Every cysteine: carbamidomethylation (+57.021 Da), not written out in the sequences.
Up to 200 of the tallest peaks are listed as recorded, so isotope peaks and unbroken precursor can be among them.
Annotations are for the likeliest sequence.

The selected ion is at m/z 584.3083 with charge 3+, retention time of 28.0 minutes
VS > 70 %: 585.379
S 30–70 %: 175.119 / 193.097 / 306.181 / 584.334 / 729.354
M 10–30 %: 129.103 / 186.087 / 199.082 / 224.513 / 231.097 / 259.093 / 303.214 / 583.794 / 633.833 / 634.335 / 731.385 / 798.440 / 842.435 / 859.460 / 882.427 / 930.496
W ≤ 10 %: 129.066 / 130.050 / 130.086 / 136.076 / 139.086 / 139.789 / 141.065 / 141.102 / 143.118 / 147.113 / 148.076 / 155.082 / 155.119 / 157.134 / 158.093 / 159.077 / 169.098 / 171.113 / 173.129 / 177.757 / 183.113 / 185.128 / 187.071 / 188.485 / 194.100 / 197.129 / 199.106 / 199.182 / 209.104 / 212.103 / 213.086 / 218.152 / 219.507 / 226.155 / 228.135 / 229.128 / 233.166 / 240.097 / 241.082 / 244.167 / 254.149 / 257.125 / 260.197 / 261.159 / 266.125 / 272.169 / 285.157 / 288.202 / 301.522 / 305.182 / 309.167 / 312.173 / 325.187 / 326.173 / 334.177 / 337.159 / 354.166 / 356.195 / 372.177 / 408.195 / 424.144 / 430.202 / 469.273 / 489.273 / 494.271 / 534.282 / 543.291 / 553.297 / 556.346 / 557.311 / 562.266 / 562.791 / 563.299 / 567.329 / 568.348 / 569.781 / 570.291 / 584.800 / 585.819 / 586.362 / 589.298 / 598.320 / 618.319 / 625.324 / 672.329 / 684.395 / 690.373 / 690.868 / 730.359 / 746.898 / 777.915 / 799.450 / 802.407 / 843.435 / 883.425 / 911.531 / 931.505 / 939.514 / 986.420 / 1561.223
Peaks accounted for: 147.113 is y1+ | 303.214 is y2+ | 489.273 is y4+ | 618.319 is y5+ | 859.460 is y7+ | 930.496 is y8+ | 534.282 is y9++ | 562.791 is y10++ | 598.320 is y11++ | 633.833 is y12++ | 690.373 is y13++ | 259.093 is b2+ | 372.177 is b3+ | 129.103 is y1-H2O+ | 130.086 is y1-NH3+ | 842.435 is y7-NH3+ | 589.298 is y11-H2O++ | 625.324 is y12-NH3++ | 241.082 is b2-H2O+ | 354.166 is b3-H2O+ | 231.097 is a2+ | 266.125 is int(AGH) | 337.159 is int(HAQ) | 634.335 is y12++ isotope | 843.435 is y7-NH3+ isotope | 931.505 is y8+ isotope
Sequence: EEIIAAGHAQIEADRK, probability 85% / EEIIAAGHAQLEADRK, probability 15%
I/L variants: identical fragment masses.
Mods: none
Chemical formula: C74H123N23O26
Theoretical neutral mass: 1749.9010 Da
Source protein: ATP synthase subunit b (atpF, A0ABY6IEN9)
Residues: 115-130
Protein's organism: Streptomyces peucetius
Another precursor seems to contribute: GGAALSVAHVTGK (2+, m/z 584.33): 186.087 is b3+ | 257.125 is b4+ | 305.182 is y3+ | 911.531 is y9+

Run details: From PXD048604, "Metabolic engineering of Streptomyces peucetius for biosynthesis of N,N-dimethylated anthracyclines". The material is from Streptomyces peucetius subsp. caesius. enzyme=trypsin. How were the spectra acquired? On Q Exactive HF, using HCD.